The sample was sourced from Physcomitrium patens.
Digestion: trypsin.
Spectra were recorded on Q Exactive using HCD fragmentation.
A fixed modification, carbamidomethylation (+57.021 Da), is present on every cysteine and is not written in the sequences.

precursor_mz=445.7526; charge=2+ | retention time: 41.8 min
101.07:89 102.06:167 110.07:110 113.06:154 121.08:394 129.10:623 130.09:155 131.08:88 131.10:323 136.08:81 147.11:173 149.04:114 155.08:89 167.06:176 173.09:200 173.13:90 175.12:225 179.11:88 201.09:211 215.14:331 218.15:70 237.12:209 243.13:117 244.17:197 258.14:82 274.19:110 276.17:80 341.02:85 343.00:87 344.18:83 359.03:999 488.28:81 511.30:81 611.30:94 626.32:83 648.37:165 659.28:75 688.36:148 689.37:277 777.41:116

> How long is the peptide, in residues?
It contains 7 residues.

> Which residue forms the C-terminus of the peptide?
K, that is, lysine.

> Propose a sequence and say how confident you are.
LEEFKPK [fairly confident, 95%]

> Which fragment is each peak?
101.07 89 unknown
102.06 167 imm. E
110.07 110 unknown
113.06 154 unknown
121.08 394 unknown
129.10 623 y1-H2O+
130.09 155 y1-NH3+
131.08 88 unknown
131.10 323 unknown
136.08 81 unknown
147.11 173 y1+
149.04 114 unknown
155.08 89 unknown
167.06 176 unknown
173.09 200 unknown
173.13 90 unknown
175.12 225 unknown
179.11 88 unknown
201.09 211 unknown
215.14 331 a2+
218.15 70 unknown
237.12 209 unknown
243.13 117 b2+
244.17 197 y2+
258.14 82 unknown
274.19 110 unknown
276.17 80 unknown
341.02 85 unknown
343.00 87 unknown
344.18 83 a3+
359.03 999 unknown
488.28 81 unknown
511.30 81 unknown
611.30 94 unknown
626.32 83 unknown
648.37 165 y5+
659.28 75 unknown
688.36 148 unknown
689.37 277 unknown
777.41 116 y6+